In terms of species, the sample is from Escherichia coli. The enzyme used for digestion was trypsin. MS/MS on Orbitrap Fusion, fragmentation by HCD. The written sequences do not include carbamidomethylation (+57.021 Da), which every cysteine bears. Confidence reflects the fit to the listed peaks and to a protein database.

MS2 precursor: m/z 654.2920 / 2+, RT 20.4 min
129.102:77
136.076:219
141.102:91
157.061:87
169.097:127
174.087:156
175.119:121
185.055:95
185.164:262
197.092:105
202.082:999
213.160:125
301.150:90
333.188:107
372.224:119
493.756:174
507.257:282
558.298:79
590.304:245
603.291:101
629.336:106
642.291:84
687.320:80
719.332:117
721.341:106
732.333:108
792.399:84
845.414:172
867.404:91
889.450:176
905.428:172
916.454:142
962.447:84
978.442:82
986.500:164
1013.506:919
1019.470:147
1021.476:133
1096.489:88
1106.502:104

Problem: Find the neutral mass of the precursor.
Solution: 1306.569 Da, i.e. (m/z − 1.00728) × 2.

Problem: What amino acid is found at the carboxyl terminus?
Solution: Arginine, symbol R.

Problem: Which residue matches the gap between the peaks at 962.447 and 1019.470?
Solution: Gap: 57.023 | Match: glycine (G) | Residue mass: 57.021

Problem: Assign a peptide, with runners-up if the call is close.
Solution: NSSGGPSMGGPGFR 99%

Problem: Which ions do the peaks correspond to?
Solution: {"y1": 175.119, "y6": 590.304, "y7": 721.341, "y9": 905.428, "y10": 962.447, "y11": 1019.470, "y12": 1106.502, "b2": 202.082, "b2-NH3": 185.055, "a2": 174.087}

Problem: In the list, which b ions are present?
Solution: b2.

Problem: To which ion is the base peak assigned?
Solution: At m/z 202.082 the ion is b2, which denotes the first 2 residues (NS), charge 1+.

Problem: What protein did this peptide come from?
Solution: Uncharacterized protein YpfJ (ypfJ, P64431), residues 17 to 30.

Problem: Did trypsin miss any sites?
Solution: Zero.